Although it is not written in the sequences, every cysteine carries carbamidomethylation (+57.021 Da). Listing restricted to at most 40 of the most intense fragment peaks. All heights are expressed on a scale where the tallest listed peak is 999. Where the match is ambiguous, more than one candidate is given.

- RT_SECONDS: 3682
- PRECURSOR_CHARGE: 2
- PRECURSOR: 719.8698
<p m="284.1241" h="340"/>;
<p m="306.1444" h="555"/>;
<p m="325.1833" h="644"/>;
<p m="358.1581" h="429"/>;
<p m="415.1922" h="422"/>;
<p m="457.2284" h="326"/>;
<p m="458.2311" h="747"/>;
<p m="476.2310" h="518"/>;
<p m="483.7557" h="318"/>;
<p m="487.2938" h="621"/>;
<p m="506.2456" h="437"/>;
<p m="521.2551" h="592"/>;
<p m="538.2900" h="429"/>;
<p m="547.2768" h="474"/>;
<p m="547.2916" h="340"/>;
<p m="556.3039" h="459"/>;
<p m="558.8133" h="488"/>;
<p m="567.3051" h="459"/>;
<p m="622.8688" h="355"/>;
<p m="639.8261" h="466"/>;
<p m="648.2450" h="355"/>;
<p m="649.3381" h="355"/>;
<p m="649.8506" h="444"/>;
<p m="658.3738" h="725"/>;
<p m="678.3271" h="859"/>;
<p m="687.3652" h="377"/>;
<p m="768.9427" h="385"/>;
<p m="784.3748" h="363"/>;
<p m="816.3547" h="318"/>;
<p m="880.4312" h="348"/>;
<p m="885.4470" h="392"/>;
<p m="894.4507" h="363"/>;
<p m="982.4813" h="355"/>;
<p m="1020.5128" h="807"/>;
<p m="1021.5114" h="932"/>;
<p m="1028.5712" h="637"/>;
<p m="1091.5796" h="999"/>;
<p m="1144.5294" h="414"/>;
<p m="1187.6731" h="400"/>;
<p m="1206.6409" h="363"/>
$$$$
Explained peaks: b3 at 306.1444; b5 at 547.2916; y10++ at 567.3051; y11-H2O++ at 639.8261; y6 at 678.3271; y9 at 1020.5128; y9 isotope at 1021.5114; b10 at 1091.5796
Plausible peptides: {"AAYIQTLKDSLES": "90%"}
Error: -7.0 ppm | Species: Flavobacterium johnsoniae | Observed mass: 1437.725 Da | Residues the ladder does not order: A1-Y3, T6-L7, K8-S10, L11-S13

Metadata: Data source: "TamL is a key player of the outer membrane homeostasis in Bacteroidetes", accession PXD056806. The origin of the sample is Flavobacterium johnsoniae. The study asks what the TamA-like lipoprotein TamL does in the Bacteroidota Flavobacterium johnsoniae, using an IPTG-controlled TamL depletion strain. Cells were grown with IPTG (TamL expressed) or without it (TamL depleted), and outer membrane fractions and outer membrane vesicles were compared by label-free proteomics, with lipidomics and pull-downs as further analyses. Recorded for this sample: medium: CYE medium. The proteins had been digested by trypsin. Which instrument? timsTOF Pro.